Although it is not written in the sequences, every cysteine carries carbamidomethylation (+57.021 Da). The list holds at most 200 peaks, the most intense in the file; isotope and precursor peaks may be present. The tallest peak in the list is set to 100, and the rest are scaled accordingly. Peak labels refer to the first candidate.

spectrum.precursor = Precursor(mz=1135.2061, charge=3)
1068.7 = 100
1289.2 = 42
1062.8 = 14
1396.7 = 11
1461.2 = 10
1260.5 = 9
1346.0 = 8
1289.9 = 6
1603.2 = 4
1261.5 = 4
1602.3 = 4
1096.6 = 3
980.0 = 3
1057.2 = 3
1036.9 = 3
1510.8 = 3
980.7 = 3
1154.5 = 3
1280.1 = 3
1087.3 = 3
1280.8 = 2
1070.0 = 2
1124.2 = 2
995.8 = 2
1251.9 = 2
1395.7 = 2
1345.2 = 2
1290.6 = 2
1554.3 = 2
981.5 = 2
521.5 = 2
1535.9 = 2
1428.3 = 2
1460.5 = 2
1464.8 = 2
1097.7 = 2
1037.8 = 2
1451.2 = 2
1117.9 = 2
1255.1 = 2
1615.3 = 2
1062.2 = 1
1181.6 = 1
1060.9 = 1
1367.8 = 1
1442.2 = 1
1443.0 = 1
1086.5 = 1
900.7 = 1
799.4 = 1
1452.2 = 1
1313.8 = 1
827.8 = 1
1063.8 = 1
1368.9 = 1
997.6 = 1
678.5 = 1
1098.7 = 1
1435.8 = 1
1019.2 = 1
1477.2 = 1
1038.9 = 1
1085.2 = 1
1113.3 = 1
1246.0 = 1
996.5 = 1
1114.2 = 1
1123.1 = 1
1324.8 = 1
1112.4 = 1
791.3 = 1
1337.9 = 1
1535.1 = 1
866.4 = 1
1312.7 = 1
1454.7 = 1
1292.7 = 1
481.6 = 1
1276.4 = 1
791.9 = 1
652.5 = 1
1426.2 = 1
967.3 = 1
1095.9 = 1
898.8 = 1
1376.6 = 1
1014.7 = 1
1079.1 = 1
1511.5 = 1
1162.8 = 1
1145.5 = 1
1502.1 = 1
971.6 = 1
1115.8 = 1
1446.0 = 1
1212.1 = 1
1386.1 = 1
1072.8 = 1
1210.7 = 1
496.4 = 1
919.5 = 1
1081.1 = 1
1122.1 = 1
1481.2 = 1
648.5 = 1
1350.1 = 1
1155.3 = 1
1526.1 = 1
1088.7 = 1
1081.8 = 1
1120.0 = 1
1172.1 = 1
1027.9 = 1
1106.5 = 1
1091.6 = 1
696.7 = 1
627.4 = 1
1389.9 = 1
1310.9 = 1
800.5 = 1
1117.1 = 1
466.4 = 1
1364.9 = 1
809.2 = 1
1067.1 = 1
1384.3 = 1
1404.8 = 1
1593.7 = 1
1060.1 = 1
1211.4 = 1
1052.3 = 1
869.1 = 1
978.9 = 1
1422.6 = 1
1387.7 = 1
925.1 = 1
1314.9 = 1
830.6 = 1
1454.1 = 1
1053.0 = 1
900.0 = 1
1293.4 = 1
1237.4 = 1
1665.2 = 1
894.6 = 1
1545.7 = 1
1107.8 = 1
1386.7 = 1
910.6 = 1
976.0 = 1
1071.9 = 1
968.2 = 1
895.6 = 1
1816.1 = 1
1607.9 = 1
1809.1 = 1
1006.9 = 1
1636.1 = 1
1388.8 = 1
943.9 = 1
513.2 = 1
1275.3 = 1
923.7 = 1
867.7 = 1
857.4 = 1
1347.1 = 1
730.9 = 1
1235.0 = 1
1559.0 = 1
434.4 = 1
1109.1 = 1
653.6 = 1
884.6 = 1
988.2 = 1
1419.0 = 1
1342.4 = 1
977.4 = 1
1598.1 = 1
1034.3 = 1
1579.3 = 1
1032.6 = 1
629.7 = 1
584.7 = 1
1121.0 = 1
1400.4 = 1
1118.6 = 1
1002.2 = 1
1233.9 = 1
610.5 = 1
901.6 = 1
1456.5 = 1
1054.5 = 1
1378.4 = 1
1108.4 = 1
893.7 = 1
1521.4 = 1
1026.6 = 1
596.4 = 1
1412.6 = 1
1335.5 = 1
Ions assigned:
y17^2	980.7
y18^2	1036.9
y29-18^3	1062.8
y29^3	1068.7
b22^2	1154.5
y22^2	1260.5
y23-18^2	1280.1
y23^2	1289.2
y24^2	1346.0
y29^2	1602.3
Possible identities:
* SLPSVETLGCTSVICSDKTGTLTTN[+0.9840]QMSVCR: 60%
* SLPSVETLGCTSVICSDKTGTLTTNQ[+0.9840]MSVCR: 25%

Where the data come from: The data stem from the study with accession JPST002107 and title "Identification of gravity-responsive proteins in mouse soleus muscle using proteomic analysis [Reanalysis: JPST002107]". Material from Mus musculus was analysed. Digest: trypsin. Measured on LTQ Orbitrap Elite (CID). Fragment masses are of low resolution, good to about 0.5 m/z.